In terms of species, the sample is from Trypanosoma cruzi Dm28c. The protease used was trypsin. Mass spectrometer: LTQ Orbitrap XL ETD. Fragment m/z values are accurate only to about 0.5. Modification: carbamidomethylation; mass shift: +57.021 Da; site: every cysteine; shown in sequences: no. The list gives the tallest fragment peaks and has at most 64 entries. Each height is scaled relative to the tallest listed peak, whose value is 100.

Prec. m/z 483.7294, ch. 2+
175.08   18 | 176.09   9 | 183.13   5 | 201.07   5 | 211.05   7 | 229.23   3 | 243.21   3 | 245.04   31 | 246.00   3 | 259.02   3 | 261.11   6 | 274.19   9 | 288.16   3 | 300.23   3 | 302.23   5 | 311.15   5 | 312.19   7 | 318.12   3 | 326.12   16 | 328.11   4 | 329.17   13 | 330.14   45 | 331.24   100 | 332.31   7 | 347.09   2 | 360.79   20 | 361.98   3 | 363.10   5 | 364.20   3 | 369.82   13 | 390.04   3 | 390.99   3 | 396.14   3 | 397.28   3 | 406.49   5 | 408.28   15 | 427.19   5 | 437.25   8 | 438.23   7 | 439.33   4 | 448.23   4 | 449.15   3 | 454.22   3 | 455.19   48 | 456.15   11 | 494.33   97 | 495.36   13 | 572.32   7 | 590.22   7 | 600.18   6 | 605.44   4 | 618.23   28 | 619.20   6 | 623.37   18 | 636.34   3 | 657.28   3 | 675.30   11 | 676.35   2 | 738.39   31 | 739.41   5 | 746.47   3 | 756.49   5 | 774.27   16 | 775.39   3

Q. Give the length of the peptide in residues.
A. The peptide is 8 residues long.

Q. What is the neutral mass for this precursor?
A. 965.444 Da [(m/z − 1.00728) × 2].

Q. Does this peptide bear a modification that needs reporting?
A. No modifications to list.

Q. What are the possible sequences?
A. EVDEYGVR [99%]

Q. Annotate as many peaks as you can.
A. 175.08: y1 | 201.07: a2 | 211.05: b2-H2O | 229.23: b2 | 274.19: y2 | 326.12: b3-H2O | 331.24: y3 | 360.79: y6-H2O 2+ | 369.82: y6 2+ | 455.19: b4-H2O | 456.15: b4-H2O iso1 | 494.33: y4 | 495.36: y4 iso1 | 618.23: b5-H2O | 619.20: b5-H2O iso1 | 623.37: y5 | 636.34: b5 | 675.30: b6-H2O | 676.35: b6-H2O iso1 | 738.39: y6 | 739.41: y6 iso1 | 774.27: b7-H2O | 775.39: b7-H2O iso1

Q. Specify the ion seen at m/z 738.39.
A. Peak at m/z 738.39, assigned y6: the last 6 residues (DEYGVR), charge 1+.

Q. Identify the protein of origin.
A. D-isomer specific 2-hydroxyacid dehydrogenase-protein (TCDM_03589, V5BIV9), residues 200 to 207; number of other genes with the same peptide: 1.

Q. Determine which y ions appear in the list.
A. y1, y2, y3, y4, y5 and y6.

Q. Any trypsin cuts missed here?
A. Missed cleavages: none.